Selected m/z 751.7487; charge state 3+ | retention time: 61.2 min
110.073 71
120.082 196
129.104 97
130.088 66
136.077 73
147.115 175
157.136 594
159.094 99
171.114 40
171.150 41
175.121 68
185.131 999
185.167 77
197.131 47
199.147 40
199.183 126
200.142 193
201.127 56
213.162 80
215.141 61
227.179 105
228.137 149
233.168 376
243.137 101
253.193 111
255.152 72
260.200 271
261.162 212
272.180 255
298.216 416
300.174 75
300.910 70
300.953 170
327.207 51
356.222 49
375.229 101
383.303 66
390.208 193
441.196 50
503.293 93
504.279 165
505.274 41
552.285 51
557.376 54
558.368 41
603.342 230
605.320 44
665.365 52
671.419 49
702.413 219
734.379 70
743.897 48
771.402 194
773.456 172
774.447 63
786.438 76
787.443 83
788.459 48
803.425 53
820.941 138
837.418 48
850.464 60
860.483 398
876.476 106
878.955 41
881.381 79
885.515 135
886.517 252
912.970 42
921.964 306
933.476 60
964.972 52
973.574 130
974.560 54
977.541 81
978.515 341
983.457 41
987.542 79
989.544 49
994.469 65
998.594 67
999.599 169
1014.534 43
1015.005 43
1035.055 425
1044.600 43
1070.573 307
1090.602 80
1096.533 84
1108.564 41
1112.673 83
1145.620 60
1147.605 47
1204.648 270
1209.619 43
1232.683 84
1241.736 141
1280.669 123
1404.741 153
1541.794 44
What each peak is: 110.073 imm(H), 129.104 y(1)-H2O, 130.088 y(1)-NH3, 147.115 y(1), 157.136 a(2), 171.114 internal-AV, 171.150 internal-VV-CO, 185.131 b(2), 199.147 internal-VV, 199.183 internal-LL-CO, 201.127 internal-LS, 227.179 internal-LL, 260.200 y(2), 298.216 b(3), 375.229 y(3), 504.279 y(4), 603.342 y(5), 605.320 b(12)(2+), 665.365 y(13)-H2O(2+), 702.413 y(6), 771.402 y(15)(2+), 773.456 y(7), 820.941 y(16)(2+), 860.483 y(8), 912.970 y(18)-H2O(2+), 921.964 y(18)(2+), 973.574 y(9), 978.515 y(19)(2+), 1035.055 y(20)(2+), 1044.600 y(10), 1070.573 y(21)(2+), 1108.564 b(11), 1209.619 b(12), 1232.683 y(12), 1280.669 b(13), 1404.741 y(14), 1541.794 y(15)
Peptide: IALLSDVHGN[Deamidated]STALSAVVEDLK
Confidence in the match: very likely
Modifications: deamidation on N10 | Calculated monoisotopic mass: 2252.1900 Da | Matched intensity: 54% | Bonds covered: 19 of 21 | Precursor neutral mass: 2252.224 Da | Order taken from the database: S5-D6, G9-N10

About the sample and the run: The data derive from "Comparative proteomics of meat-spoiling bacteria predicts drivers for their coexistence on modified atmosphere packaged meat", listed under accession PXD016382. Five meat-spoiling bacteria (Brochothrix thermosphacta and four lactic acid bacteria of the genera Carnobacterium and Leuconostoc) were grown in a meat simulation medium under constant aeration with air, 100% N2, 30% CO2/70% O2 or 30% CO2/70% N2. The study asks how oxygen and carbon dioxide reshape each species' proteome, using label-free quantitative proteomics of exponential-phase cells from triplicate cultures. The sample: material: bacterial cells; medium: meat simulation medium; time: exponential growth phase. Enzymatic digestion was performed using trypsin. Fragment spectra were generated by HCD and measured on Q Exactive HF-X.